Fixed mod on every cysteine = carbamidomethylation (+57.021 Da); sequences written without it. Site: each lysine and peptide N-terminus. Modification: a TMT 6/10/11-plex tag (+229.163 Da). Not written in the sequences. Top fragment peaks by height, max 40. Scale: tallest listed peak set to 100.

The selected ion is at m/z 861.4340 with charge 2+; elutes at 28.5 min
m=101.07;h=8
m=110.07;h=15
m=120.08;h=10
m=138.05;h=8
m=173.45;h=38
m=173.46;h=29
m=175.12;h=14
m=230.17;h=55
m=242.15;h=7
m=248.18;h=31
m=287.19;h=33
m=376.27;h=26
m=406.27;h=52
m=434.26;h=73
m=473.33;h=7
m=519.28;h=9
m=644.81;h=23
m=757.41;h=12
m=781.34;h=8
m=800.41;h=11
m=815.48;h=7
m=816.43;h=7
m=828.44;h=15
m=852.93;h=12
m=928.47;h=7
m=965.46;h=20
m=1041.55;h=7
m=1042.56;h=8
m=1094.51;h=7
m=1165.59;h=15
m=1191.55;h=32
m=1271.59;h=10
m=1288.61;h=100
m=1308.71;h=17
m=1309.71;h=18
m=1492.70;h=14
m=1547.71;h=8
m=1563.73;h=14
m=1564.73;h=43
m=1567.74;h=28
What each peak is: 120.08 -> imm F, 175.12 -> y_1, 230.17 -> tag ion, 287.19 -> b_1, 406.27 -> a_2, 434.26 -> b_2, 644.81 -> y_11 2+, 757.41 -> b_5, 781.34 -> y_6, 828.44 -> b_6, 852.93 -> precursor-NH3 2+, 965.46 -> y_8, 1094.51 -> y_9, 1191.55 -> y_10, 1271.59 -> y_11-NH3, 1288.61 -> y_11
Likeliest peptide: GFPPEAINNFCAR [firm]
Modified residues: only the fixed ones | Elemental formula: C74[13C]4H117N20[15N]O21S | Precursor mass error: -1.4 ppm | Cleavages seen: 8 of 12 | Source protein: Glutamine--tRNA ligase (QARS1, P47897) | Position in protein: 526-538 | Taxon: Homo sapiens

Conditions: This sample is of Homo sapiens origin. enzyme=trypsin. Instrument: Orbitrap Fusion (fragmentation by HCD).